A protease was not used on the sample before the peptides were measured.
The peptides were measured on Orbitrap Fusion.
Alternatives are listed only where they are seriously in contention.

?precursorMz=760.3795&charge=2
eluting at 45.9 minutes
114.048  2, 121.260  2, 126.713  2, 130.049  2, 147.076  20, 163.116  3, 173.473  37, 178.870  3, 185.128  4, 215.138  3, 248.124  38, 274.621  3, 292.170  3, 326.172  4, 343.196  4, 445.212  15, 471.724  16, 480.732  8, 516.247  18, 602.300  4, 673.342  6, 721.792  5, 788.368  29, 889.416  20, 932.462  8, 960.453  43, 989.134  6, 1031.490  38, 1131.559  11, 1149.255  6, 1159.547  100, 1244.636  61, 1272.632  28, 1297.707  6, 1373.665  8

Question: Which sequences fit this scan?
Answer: RSWTAADTAAQITQ
Conf.: very strong
Competing matches: n/a

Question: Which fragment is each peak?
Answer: [(147.076, "y1"), (248.124, "y2"), (602.300, "b5"), (673.342, "b6"), (788.368, "b7"), (889.416, "b8"), (445.212, "b8++"), (960.453, "b9"), (480.732, "b9++"), (1031.490, "b10"), (516.247, "b10++"), (1159.547, "b11"), (1272.632, "b12"), (130.049, "y1-NH3"), (343.196, "y3-H2O"), (471.724, "b9-H2O++"), (932.462, "a9"), (1131.559, "a11"), (1244.636, "a12"), (215.138, "internal IT")]

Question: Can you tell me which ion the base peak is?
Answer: That peak, m/z 1159.547, is b11: the first 11 residues (RSWTAADTAAQ), charge 1+.

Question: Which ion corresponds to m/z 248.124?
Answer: Peak at m/z 248.124, assigned y2: the last 2 residues (TQ), charge 1+.